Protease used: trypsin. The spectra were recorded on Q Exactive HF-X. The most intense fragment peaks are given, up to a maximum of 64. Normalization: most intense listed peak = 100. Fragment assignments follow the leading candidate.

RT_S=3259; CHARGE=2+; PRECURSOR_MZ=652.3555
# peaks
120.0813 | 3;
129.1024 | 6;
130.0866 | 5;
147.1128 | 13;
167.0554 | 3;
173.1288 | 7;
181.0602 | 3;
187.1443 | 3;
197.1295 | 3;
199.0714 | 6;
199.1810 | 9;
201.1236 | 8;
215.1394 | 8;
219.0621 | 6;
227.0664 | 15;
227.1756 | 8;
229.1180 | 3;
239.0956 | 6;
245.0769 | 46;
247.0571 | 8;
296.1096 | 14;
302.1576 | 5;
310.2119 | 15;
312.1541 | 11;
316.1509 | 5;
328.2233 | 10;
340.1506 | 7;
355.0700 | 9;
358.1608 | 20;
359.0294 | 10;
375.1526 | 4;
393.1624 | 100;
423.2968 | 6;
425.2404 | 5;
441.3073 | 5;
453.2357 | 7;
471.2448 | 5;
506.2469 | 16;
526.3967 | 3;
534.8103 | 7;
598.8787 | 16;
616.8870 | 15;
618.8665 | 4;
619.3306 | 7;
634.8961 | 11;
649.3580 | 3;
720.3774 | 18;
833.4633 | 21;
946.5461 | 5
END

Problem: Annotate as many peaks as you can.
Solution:
- y1 +K, 147.1128
- y2 +C(+45.99), 296.1096
- y3 +P, 393.1624
- y4 +L, 506.2469
- y5 +L, 619.3306
- y6 +T, 720.3774
- y7 +L, 833.4633
- y8 +L, 946.5461
- b2 +ED, 245.0769
- b3 +I, 358.1608
- b4 +L, 471.2448
- y1-18, 129.1024
- y1-17, 130.0866
- y3-18, 375.1526
- b2-18, 227.0664
- b3-18, 340.1506
- b4-18, 453.2357
- int(LT-28), 187.1443
- int(LT-18), 197.1295
- int(IL-28), 199.1810
- int(DI-28), 201.1236
- int(LT), 215.1394
- int(PC(+45.99)-28), 219.0621
- int(IL), 227.1756
- int(DI), 229.1180
- int(PC(+45.99)), 247.0571
- int(LLT-18), 310.2119
- int(LLT), 328.2233
- int(ILLT), 441.3073

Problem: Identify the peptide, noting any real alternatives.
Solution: EDILLTLLPC(+45.99)K
Probability correct: 99%
Competing matches: none close

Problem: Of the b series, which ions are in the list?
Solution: b2, b3 and b4.

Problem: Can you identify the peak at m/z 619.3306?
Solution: m/z 619.3306 is labelled y5, which refers to the last 5 residues (LLPCK), charge 1+.

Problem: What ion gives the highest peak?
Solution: Peak m/z 393.1624 -> y3: the last 3 residues (PCK), charge 1+.